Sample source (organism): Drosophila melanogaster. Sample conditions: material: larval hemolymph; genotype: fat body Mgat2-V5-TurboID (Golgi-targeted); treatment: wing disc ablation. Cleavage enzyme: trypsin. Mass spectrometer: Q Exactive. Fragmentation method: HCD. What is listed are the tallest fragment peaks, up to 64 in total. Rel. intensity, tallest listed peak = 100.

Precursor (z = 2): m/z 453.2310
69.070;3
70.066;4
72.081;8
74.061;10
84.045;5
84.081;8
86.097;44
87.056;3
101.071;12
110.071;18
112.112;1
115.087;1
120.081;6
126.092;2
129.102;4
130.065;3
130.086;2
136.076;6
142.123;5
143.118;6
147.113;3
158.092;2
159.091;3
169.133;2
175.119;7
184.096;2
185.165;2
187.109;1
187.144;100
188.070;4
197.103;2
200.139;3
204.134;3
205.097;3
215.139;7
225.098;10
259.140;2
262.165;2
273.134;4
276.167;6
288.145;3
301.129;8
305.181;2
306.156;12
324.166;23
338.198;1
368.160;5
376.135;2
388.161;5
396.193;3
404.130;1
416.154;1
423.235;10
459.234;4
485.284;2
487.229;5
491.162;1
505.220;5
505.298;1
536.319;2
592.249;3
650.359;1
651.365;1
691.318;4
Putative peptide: TIVSHYW
Certainty: more likely than not
Alternatives: nothing close
Explained peaks: a2 at 187.14, immonium L/I at 86.10, int(VSH) at 324.17, immonium H at 110.07, int(VSH-H2O) at 306.16, a1 at 74.06, int(SH) at 225.10, immonium V at 72.08, int(HY) at 301.13, b2 at 215.14, immonium Y at 136.08, int(VSHY) at 487.23, y3 at 505.22, int(SHY) at 388.16, y2 at 368.16, int(HY-CO) at 273.13, y5 at 691.32, immonium W at 159.09, y4 at 592.25, y1 at 205.10, int(SH-CO) at 197.10, int(VS) at 187.11